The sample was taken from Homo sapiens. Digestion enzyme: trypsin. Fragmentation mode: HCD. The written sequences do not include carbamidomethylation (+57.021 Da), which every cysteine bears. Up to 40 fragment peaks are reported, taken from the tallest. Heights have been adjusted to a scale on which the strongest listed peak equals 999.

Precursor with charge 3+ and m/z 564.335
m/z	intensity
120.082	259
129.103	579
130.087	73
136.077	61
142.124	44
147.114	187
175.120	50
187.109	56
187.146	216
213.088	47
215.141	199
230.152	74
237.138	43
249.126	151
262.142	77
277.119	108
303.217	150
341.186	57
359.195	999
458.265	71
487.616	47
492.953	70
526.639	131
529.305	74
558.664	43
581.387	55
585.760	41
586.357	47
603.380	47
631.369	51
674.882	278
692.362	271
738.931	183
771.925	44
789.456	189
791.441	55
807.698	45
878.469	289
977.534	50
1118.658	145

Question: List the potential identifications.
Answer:
1. ITKSGVKVSVYAVPDK, probability 99%

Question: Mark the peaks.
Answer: 147.114 = y1, 262.142 = y2, 359.195 = y3, 458.265 = y4, 529.305 = y5, 692.362 = y6, 791.441 = y7, 878.469 = y8, 977.534 = y9, 631.369 = y12²⁺, 674.882 = y13²⁺, 738.931 = y14²⁺, 492.953 = y14³⁺, 789.456 = y15²⁺, 526.639 = y15³⁺, 215.141 = b2, 586.357 = b6, 129.103 = y1-H2O, 130.087 = y1-NH3, 341.186 = y3-H2O, 187.146 = a2, 558.664 = parent-NH3³⁺, 187.109 = int VS, 213.088 = int PD, 230.152 = int TK, 136.077 = imm Y